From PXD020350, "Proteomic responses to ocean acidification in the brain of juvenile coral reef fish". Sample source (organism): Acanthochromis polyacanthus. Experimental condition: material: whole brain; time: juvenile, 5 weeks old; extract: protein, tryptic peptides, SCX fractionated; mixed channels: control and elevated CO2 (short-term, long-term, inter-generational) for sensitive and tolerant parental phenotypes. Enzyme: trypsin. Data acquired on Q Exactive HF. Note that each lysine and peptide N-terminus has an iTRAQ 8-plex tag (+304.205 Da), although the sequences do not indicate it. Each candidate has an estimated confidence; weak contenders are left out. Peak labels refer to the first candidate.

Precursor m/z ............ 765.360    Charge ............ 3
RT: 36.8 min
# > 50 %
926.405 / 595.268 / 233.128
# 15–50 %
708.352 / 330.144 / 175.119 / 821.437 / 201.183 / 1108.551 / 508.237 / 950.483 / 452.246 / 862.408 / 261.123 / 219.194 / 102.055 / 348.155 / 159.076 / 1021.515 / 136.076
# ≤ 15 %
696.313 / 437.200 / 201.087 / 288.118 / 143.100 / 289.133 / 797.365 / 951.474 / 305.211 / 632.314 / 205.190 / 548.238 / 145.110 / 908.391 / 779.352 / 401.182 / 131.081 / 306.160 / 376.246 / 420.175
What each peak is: E immonium 102.06, int. SA-CO 131.08, Y immonium 136.08, int. SA 159.08, y1 175.12, int. AE 201.09, int. PY-CO 233.13, int. PY 261.12, int. SAE 288.12, y2-NH3 289.13, intact tag 305.21, y2 306.16, int. PYS-H2O 330.14, int. PYS 348.16, y3-NH3 420.18, y3 437.20, b1 452.25, y4 508.24, int. PYSAE 548.24, y5 595.27, b3-CH4SO 632.31, b3 696.31, y6 708.35, b4-H2O 779.35, b4 797.37, y7 821.44, b5-CH4SO 862.41, b5-H2O 908.39, b5 926.41, y8 950.48, y9 1021.52, y10 1108.55
Best hit: M(ox)EDTEPYSAELLSAMMR - 0.99
Mods: oxidation on M1
Theoretical neutral mass: 2293.0583 Da
Bonds covered: 14 of 16
Observed mass: 2293.058 Da